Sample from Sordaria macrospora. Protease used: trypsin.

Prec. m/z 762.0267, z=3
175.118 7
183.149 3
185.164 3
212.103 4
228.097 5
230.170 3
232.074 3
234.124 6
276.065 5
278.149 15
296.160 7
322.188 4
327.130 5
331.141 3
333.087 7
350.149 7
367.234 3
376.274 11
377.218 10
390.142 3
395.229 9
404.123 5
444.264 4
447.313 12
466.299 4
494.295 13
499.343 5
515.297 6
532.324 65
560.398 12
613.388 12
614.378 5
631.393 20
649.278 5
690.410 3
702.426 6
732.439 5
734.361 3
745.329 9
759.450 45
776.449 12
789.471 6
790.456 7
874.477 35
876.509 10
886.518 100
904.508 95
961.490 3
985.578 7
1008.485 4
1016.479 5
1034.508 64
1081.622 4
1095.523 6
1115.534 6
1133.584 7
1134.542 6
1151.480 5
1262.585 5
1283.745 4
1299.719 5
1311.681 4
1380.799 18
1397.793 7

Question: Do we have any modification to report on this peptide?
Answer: Yes, it carries carbamidomethylation on C9 and carbamidomethylation on C12.

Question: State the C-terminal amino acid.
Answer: Arginine [R].

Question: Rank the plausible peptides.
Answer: {"YWQNGISAC[Carbamidomethyl]AVC[Carbamidomethyl]DGAVPIFR": "99%"}

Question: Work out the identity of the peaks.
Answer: y1+ (175.118) | y2+ (322.188) | y4+ (532.324) | y5+ (631.393) | y6+ (702.426) | y7+ (759.450) | y8+ (874.477) | y9+ (1034.508) | y10+ (1133.584) | b2+ (350.149) | b5+ (649.278) | b10+ (1151.480) | y4-NH3+ (515.297) | b6-NH3+ (745.329) | int. C[Carbamidomethyl]AV (331.141) | int. C[Carbamidomethyl]DG (333.087) | int. SAC[Carbamidomethyl]A (390.142) | int. C[Carbamidomethyl]DGA (404.123)

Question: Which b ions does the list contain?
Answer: b2, b5 and b10.

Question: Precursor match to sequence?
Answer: That is an error of +0.8 ppm, since the calculated m/z is 762.0261.

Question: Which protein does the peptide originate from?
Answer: Thioredoxin reductase (SMACR_01623, A0A8S9A557), residues 132 to 151.